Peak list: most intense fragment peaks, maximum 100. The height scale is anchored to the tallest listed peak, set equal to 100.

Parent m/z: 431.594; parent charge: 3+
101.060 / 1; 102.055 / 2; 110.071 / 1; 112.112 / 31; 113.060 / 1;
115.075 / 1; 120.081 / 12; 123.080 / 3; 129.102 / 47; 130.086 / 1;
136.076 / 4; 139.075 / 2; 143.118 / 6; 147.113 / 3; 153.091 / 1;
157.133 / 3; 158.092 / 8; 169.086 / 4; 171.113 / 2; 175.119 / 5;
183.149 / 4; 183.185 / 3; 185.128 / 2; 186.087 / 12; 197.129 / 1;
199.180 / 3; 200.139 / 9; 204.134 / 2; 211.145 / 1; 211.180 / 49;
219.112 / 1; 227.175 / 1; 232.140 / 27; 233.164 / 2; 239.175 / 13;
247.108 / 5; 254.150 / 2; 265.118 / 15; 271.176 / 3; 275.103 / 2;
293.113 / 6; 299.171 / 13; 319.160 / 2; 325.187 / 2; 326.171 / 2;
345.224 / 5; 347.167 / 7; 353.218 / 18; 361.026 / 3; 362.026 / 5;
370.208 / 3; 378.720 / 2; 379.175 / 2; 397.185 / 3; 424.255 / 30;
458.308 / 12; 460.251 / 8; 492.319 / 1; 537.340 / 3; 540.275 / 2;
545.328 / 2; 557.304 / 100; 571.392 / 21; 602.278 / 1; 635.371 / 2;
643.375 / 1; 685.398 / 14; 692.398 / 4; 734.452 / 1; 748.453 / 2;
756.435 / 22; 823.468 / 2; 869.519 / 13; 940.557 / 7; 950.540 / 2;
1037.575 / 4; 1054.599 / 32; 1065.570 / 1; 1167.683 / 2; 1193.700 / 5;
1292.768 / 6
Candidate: [+26.0157]-VINALAKPIDGR
Est. probability: 80%
Measured neutral mass: 1291.760 Da
Ions assigned:
157.133	internal AL-CO
158.092	y1-NH3+
175.119	y1+
183.149	internal PI-CO
185.128	internal AL
186.087	internal NA
200.139	internal AK
211.145	internal PI
211.180	a2+
232.140	y2+
239.175	b2+
299.171	internal INA
326.171	internal PID
347.167	y3+
353.218	b3+
370.208	y7-NH3++
378.720	y7++
424.255	b4+
460.251	y4+
537.340	b5+
540.275	y5-NH3+
557.304	y5+
685.398	y6+
756.435	y7+
869.519	y8+
940.557	y9+
1037.575	y10-NH3+
1054.599	y10+
1167.683	y11+
1292.768	precursor+

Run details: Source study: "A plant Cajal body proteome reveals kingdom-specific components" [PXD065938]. The analysed material came from Nicotiana benthamiana. Proteins were cut into peptides with trypsin. Fragments with a clear isotope pattern were recalculated as singly charged ions.